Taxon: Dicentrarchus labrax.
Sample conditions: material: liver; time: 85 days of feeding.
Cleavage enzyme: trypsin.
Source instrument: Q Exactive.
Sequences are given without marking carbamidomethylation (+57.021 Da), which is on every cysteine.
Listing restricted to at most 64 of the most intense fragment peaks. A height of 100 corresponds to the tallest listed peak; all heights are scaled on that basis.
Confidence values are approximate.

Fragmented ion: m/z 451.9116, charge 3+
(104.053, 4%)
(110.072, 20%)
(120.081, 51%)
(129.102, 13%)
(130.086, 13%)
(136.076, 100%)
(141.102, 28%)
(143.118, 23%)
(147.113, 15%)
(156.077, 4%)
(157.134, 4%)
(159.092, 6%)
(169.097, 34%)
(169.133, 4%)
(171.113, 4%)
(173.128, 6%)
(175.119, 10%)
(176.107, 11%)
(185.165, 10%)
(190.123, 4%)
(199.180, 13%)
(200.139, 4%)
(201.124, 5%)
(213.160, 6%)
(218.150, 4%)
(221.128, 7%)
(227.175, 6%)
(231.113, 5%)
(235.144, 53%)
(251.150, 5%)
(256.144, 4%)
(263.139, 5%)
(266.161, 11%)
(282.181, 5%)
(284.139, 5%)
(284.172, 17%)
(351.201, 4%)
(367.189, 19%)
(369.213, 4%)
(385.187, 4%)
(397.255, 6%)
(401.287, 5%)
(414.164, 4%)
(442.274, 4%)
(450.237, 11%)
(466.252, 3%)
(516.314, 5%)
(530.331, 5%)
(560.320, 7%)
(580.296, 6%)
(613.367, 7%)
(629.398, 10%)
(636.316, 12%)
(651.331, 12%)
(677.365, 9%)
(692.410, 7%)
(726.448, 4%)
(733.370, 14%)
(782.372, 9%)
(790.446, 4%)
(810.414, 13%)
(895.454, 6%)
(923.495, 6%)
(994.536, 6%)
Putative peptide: YVPAISYYIHK - very strong, 99%
Calculated mass: 1352.7129 Da | Matched intensity: 42% | Source protein: Probable serine carboxypeptidase CPVL (cpvl, A0A8C4H7A3) | Precursor neutral mass: 1352.713 Da
Annotated peaks: 147.113 -> y1; 284.172 -> y2; 397.255 -> y3; 560.320 -> y4; 810.414 -> y6; 923.495 -> y7; 994.536 -> y8; 263.139 -> b2; 129.102 -> y1-H2O; 130.086 -> y1-NH3; 266.161 -> y2-H2O; 235.144 -> a2; 677.365 -> p(2+); 282.181 -> int. PAI; 369.213 -> int. PAIS; 414.164 -> int. SYY; 110.072 -> imm. H; 136.076 -> imm. Y